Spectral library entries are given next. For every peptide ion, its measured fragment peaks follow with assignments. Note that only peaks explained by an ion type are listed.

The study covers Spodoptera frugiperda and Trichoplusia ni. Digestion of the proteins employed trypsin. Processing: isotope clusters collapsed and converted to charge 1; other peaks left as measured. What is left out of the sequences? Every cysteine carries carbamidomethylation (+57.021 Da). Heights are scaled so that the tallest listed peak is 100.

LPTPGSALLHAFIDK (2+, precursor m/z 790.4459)
mz=120.081, ab=1, ann=Imm-F;
mz=129.103, ab=1, ann=y1-H2O;
mz=147.113, ab=3, ann=y1;
mz=171.113, ab=3, ann=PT-CO internal;
mz=183.150, ab=12, ann=a2;
mz=199.108, ab=10, ann=PT internal;
mz=211.144, ab=16, ann=b2;
mz=262.141, ab=6, ann=y2;
mz=312.192, ab=10, ann=b3;
mz=313.151, ab=2, ann=PGSA internal;
mz=375.224, ab=2, ann=y3;
mz=426.233, ab=2, ann=PGSAL internal;
mz=522.297, ab=3, ann=y4;
mz=529.807, ab=2, ann=b11(2+);
mz=586.336, ab=3, ann=y11(2+);
mz=593.332, ab=3, ann=y5;
mz=676.375, ab=12, ann=y13-H2O(2+);
mz=730.388, ab=17, ann=y6;
mz=843.475, ab=8, ann=y7;
mz=956.564, ab=3, ann=y8;
mz=1114.624, ab=3, ann=y10;
mz=1171.658, ab=7, ann=y11;
mz=1268.697, ab=100, ann=y12;
mz=1369.753, ab=8, ann=y13;
mz=1466.802, ab=4, ann=y14
Probability correct: 99%

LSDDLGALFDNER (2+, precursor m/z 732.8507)
mz=173.129, ab=6, ann=a2;
mz=201.123, ab=14, ann=b2;
mz=318.095, ab=20, ann=SDD internal;
mz=418.204, ab=13, ann=y3;
mz=431.178, ab=17, ann=b4;
mz=533.226, ab=4, ann=y4;
mz=680.301, ab=18, ann=y5;
mz=793.384, ab=20, ann=y6;
mz=864.426, ab=13, ann=y7;
mz=921.441, ab=100, ann=y8;
mz=1034.530, ab=17, ann=y9;
mz=1149.550, ab=6, ann=y10;
mz=1264.581, ab=6, ann=y11
Probability correct: 99%

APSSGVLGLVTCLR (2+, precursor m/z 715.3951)
mz=141.103, ab=12, ann=a2;
mz=157.097, ab=2, ann=GV internal;
mz=167.082, ab=1, ann=PS-H2O internal;
mz=169.097, ab=11, ann=b2;
mz=175.119, ab=4, ann=y1;
mz=185.092, ab=4, ann=PS internal;
mz=214.082, ab=1, ann=SSG-H2O internal;
mz=226.119, ab=1, ann=SGV-H2O internal;
mz=232.093, ab=1, ann=SSG internal;
mz=238.119, ab=3, ann=b3-H2O;
mz=244.130, ab=3, ann=SGV internal;
mz=254.114, ab=4, ann=PSS-H2O internal;
mz=256.129, ab=6, ann=b3;
mz=272.124, ab=2, ann=PSS internal;
mz=315.166, ab=2, ann=a4;
mz=325.151, ab=3, ann=b4-H2O;
mz=329.146, ab=6, ann=PSSG internal;
mz=331.162, ab=2, ann=SSGV internal;
mz=343.162, ab=3, ann=b4;
mz=372.188, ab=2, ann=a5;
mz=382.170, ab=2, ann=b5-H2O;
mz=400.180, ab=3, ann=b5;
mz=428.213, ab=10, ann=PSSGV internal;
mz=431.207, ab=1, ann=y3-NH3;
mz=448.235, ab=4, ann=y3;
mz=471.257, ab=18, ann=a6;
mz=481.240, ab=4, ann=b6-H2O;
mz=499.251, ab=12, ann=b6;
mz=532.257, ab=3, ann=y4-NH3;
mz=541.299, ab=6, ann=PSSGVL internal;
mz=549.282, ab=13, ann=y4;
mz=584.340, ab=5, ann=a7;
mz=594.325, ab=1, ann=b7-H2O;
mz=612.336, ab=6, ann=b7;
mz=648.351, ab=19, ann=y5;
mz=669.357, ab=1, ann=b8;
mz=761.434, ab=13, ann=y6;
mz=782.439, ab=3, ann=b9;
mz=801.435, ab=2, ann=y7-NH3;
mz=818.456, ab=97, ann=y7;
mz=914.516, ab=2, ann=y8-NH3;
mz=931.540, ab=100, ann=y8;
mz=1030.609, ab=18, ann=y9;
mz=1087.632, ab=37, ann=y10;
mz=1156.657, ab=1, ann=y11-H2O;
mz=1174.662, ab=36, ann=y11;
mz=1243.679, ab=4, ann=y12-H2O;
mz=1261.694, ab=62, ann=y12;
mz=1340.734, ab=1, ann=y13-H2O;
mz=1358.746, ab=18, ann=y13
Probability correct: 99%